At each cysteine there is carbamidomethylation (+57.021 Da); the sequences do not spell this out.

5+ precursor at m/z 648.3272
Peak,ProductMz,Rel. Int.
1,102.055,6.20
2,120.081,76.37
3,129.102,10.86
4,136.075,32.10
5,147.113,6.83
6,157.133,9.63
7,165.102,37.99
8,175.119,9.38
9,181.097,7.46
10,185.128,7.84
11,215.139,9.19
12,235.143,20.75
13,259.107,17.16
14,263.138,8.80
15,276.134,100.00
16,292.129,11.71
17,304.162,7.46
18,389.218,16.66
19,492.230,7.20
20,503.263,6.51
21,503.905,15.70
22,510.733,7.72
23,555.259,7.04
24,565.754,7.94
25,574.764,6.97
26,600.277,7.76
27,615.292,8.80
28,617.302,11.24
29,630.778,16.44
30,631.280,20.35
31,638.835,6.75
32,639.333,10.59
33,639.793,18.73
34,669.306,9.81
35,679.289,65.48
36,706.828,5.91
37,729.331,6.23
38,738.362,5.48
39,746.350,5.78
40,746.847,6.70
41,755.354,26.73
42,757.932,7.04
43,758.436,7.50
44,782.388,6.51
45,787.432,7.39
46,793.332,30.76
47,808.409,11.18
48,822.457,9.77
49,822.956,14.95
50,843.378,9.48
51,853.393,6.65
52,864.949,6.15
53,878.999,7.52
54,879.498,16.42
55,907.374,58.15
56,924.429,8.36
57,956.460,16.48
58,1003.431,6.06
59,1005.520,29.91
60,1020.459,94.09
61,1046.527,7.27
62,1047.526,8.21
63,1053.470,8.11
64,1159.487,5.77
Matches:
1) YVEGAKPWGEKADIALPSATQNELNGDHAR - 0.90
Modifications: none | Theoretical neutral mass: 3236.5851 Da | Mass error: +4.5 ppm | Share of listed intensity explained: 17% | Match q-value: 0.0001 | Neutral mass: 3236.600 Da
Peak annotations: 136.075 imm(Y), 755.354 y14++, 235.143 a2, 503.905 y14+++, 808.409 b15++, 669.306 y6, 175.119 y1, 263.138 b2, 555.259 y5, 746.847 y14-NH3++, 782.388 y7, 102.055 imm(E), 864.949 b16++, 706.828 y13++, 746.350 y14-H2O++
Probably co-isolated: FQLNNPMM[+15.9949]ER [z=2] - 276.134 b2, 304.162 y2, 389.218 b3, 503.263 b4, 617.302 b5, 679.289 y5, 793.332 y6, 907.374 y7, 1020.459 y8

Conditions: Digestion of the proteins employed trypsin. Spectra were acquired by HCD fragmentation; the instrument was Orbitrap Exploris 480.